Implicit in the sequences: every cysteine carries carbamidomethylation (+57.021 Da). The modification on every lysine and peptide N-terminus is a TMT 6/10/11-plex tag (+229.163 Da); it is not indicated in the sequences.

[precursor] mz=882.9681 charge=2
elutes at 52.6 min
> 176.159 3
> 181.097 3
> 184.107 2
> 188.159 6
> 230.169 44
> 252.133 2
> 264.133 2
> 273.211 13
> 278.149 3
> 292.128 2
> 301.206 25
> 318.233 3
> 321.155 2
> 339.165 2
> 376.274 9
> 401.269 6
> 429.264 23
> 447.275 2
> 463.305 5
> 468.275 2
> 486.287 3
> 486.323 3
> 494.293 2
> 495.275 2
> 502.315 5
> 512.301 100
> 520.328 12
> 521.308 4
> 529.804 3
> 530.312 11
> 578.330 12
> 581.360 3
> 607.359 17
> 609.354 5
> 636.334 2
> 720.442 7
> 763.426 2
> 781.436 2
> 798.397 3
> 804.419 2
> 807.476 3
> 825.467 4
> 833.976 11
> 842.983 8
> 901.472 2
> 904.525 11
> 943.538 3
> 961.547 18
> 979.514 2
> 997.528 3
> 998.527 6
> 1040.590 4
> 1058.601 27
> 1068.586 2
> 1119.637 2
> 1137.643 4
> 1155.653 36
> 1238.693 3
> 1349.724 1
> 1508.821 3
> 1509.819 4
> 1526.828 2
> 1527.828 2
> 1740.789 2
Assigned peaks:
376.274  y1 +K
463.305  y2 +S
520.328  y3 +G
607.359  y4 +S
720.442  y5 +L
807.476  y6 +S
904.525  y7 +P
961.547  y8 +G
1058.601  y9 +P
529.804  y9++
1155.653  y10 +P
578.330  y10++
301.206  b1 +A
429.264  b2 +Q
502.315  y3-H2O
943.538  y8-H2O
1040.590  y9-H2O
1137.643  y10-H2O
1238.693  y11-H3PO4
512.301  b3-H3PO4
609.354  b4-H3PO4
763.426  b6-H3PO4
273.211  a1
401.269  a2
833.976  precursor-H3PO4++
252.133  int(PPG)
339.165  int(PGPS)
230.169  intact tag
Possible peptides:
1) AQT(ph)PPGPSLSGSK | 99%
Chemical formula: C68[13C]8H128N17[15N]2O26P; Theoretical neutral mass: 1763.9225 Da; Precursor mass error: -0.5 ppm; Intensity explained: 80%; Protein match: Serine/arginine repetitive matrix protein 2 (SRRM2, Q9UQ35); Protein positions: 1001-1013; Organism: Homo sapiens; Neutral mass: 1763.922 Da; Residues the ladder does not order: none

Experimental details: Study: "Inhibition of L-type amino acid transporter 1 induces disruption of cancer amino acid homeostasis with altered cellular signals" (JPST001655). Origin (species): Homo sapiens. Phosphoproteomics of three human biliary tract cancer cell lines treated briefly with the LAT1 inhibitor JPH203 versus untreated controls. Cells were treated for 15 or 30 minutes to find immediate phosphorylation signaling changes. Experimental condition: material: biliary tract cancer cells; strain: KKU-100; time: 30 min; extract: Fe(III)-IMAC phosphopeptide enrichment. Proteins were cut into peptides with trypsin. Data were collected on Q Exactive.